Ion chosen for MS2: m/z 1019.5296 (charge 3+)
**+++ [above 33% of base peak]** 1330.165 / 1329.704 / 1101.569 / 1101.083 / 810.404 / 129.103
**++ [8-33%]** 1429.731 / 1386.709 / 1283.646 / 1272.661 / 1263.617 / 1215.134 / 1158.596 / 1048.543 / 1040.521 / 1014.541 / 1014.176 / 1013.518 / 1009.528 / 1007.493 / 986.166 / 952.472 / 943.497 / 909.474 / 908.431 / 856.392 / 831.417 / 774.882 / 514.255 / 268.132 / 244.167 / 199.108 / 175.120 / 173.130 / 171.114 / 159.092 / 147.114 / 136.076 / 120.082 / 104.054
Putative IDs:
1. TPSIDNLDPFYREILEIMVGSDEFKK, 90%
Molecular formula: C138H214N32O44S
Share of listed intensity explained: 53%
Protein match: ATP/GTP-binding site motif A (P-loop):Small GTP-binding protein domain (MMP0901, Q6LYT6)
Location: 75-100
Neutral mass: 3055.567 Da
Order not fixed by the main ion series: T1-P2, S3-D5, P9-E13, L15-E16, G20-K25
Identified fragments: 104.054 is M immonium, 120.082 is F immonium, 129.103 is y1-H2O, 136.076 is Y immonium, 147.114 is y1, 171.114 is a2, 199.108 is b2, 268.132 is b3-H2O, 514.255 is b5, 774.882 is b13++, 810.404 is y7, 831.417 is b14++, 909.474 is y8, 952.472 is b16++, 1013.518 is prec-H2O+++, 1040.521 is y9, 1101.083 is y18++, 1158.596 is y19++, 1215.134 is y20++, 1263.617 is y21-NH3++, 1429.731 is y24++

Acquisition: The study covers Nitratidesulfovibrio vulgaris str. Hildenborough and Methanococcus maripaludis S2. The study examines how membrane proteins change when the methanogenic archaeon Methanococcus maripaludis grows in syntrophic coculture with the bacterium Desulfovibrio vulgaris. Monocultures of each partner and cocultures were grown anaerobically in CCMA medium to stationary phase, in 5 biological replicates each, and analysed by label-free proteomics. The sample: material: whole cells; medium: CCMA medium, anaerobic, 37 °C; time: stationary phase. The peptides come from proteins digested with trypsin. Note that the data were acquired on Orbitrap Exploris 480 with HCD fragmentation.